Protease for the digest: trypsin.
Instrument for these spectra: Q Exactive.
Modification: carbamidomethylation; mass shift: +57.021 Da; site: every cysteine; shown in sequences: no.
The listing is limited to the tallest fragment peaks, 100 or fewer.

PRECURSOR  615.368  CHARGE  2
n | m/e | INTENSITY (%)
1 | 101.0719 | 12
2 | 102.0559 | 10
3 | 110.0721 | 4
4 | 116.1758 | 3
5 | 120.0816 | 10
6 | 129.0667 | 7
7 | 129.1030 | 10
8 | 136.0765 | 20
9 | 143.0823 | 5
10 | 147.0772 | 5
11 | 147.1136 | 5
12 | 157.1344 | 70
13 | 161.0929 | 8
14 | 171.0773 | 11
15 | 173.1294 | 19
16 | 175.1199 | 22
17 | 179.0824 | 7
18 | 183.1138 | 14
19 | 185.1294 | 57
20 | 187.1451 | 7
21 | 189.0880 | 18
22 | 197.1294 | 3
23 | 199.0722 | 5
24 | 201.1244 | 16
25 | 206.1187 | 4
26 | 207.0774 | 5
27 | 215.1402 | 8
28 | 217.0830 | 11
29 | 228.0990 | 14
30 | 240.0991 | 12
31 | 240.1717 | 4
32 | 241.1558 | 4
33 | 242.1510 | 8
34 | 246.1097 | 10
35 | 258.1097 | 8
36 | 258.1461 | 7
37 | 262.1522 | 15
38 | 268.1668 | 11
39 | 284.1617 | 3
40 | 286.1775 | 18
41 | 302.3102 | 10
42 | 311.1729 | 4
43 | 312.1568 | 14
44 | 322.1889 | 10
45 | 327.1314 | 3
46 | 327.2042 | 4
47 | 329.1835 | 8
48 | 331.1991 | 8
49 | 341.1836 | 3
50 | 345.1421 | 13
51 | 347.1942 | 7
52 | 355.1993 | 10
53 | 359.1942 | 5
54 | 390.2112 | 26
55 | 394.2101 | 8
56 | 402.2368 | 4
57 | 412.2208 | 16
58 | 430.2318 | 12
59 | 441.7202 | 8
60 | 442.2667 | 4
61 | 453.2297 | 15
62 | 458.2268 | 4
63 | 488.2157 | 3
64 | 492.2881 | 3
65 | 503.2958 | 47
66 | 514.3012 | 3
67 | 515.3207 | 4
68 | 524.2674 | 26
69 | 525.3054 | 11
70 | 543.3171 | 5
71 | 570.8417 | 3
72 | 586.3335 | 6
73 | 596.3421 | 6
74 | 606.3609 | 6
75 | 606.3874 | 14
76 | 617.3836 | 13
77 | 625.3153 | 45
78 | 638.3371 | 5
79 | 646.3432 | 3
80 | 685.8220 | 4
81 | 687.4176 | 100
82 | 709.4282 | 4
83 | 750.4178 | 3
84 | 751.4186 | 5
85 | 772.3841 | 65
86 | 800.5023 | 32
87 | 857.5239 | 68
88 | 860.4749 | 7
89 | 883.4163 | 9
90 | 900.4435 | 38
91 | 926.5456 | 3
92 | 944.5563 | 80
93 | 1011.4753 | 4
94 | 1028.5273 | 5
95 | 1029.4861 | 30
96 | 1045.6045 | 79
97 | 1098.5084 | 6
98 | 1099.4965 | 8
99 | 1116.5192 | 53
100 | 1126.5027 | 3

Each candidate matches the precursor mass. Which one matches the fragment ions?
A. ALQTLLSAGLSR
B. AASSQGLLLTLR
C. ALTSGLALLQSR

C; ALTSGLALLQSR. Count of matched b and y ions: 5 for A, 2 for B and 13 for C.

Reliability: 99%
Identified fragments: 101.0719 Q immonium | 157.1344 a2 | 161.0929 int TS-CO | 171.0773 int TS-H2O | 175.1199 y1 | 185.1294 b2 | 187.1451 int LT-CO | 189.0880 int TS | 197.1294 int LT-H2O | 215.1402 int LT | 228.0990 int TSG-H2O | 242.1510 int LQ | 246.1097 int TSG | 258.1461 int SGL | 262.1522 y2 | 268.1668 b3-H2O | 286.1775 b3 | 311.1729 int LQS-H2O | 329.1835 int LQS | 355.1993 b4-H2O | 359.1942 int LTSG | 390.2112 y3 | 402.2368 a5 | 412.2208 b5-H2O | 430.2318 b5 | 442.2667 int LLQS | 503.2958 y4 | 514.3012 y10-H2O++ | 515.3207 a6 | 525.3054 b6-H2O | 543.3171 b6 | 570.8417 y11-H2O++ | 596.3421 b7-H2O | 606.3609 prec-H2O++ | 687.4176 y6 | 709.4282 b8-H2O | 800.5023 y7 | 857.5239 y8 | 926.5456 y9-H2O | 944.5563 y9 | 1045.6045 y10